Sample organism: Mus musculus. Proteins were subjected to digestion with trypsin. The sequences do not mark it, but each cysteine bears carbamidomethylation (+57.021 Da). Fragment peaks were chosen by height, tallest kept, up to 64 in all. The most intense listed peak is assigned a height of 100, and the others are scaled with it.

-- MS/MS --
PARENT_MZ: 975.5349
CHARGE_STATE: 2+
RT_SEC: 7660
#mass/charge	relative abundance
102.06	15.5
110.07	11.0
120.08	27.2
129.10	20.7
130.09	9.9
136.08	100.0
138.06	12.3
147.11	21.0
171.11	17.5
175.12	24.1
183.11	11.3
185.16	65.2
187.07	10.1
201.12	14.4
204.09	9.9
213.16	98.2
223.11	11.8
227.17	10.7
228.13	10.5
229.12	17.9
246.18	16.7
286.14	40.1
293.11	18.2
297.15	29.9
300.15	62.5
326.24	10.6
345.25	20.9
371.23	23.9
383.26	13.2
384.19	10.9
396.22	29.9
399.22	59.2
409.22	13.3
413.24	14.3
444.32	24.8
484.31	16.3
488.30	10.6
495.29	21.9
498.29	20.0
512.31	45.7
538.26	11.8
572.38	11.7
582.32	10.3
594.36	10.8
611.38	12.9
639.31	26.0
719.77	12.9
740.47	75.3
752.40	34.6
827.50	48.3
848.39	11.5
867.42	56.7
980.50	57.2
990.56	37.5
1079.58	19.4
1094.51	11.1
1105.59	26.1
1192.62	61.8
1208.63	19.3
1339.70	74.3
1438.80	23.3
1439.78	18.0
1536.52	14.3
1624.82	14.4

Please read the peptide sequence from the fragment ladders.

The precursor at m/z 975.5349, charge 2+, has a neutral mass of 1949.055 Da.

Take water plus a proton (19.018) as the start and read the y series from the C-terminus:
y1 147.11: +128.09 = K
y2 246.18: +99.07 = V
y3 345.25: +99.07 = V
y4 444.32: +99.07 = V
y5 572.38: +128.06 = Q
y7 740.47: +168.09 = possibly A + P
y8 827.50: +87.03 = S
y9 990.56: +163.06 = Y
y10 1105.59: +115.03 = D
y11 1192.62: +87.03 = S
y12 1339.70: +147.08 = F
y? 1624.82: +285.12 = a gap (residues unknown)
What is left from the last y ion to MH+: 325.24 = a gap (residues unknown)

b ladder, starting at 1.007 for a proton, read from the N-terminus:
b2 213.16: +212.15 = possibly L/I + V
b3 326.24: +113.08 = L/I
b4 383.26: +57.02 = G
b5 512.31: +129.05 = E
b6 611.38: +99.07 = V

Sequence with mass gaps: [gap 212.15]LGEVFSDYS[gap 168.09]QVVVK. Leu and Ile weigh the same, so both are written L.

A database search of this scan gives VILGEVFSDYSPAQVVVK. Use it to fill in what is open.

212.15 Da is VI, whose residues add up to 212.152.
168.09 Da is PA, whose residues add up to 168.090.
Whole peptide: calculated 1949.051 Da, measured 1949.055.

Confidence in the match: 0.99
Peak identities:
102.06 → imm E
120.08 → imm F
129.10 → y1-H2O
130.09 → y1-NH3
136.08 → imm Y
147.11 → y1
171.11 → int LG
185.16 → a2
187.07 → int GE
201.12 → int EV-CO
213.16 → b2
227.17 → int IL
228.13 → int QV
229.12 → int EV
246.18 → y2
286.14 → int GEV
297.15 → int PAQ
300.15 → int LGE
326.24 → b3
345.25 → y3
383.26 → b4
384.19 → int SPAQ
396.22 → int PAQV
399.22 → int LGEV
413.24 → int ILGE
444.32 → y4
484.31 → a5
495.29 → int PAQVV
512.31 → b5
572.38 → y5
594.36 → int PAQVVV
611.38 → b6
740.47 → y7
827.50 → y8
990.56 → y9
1105.59 → y10
1192.62 → y11
1339.70 → y12
1624.82 → y15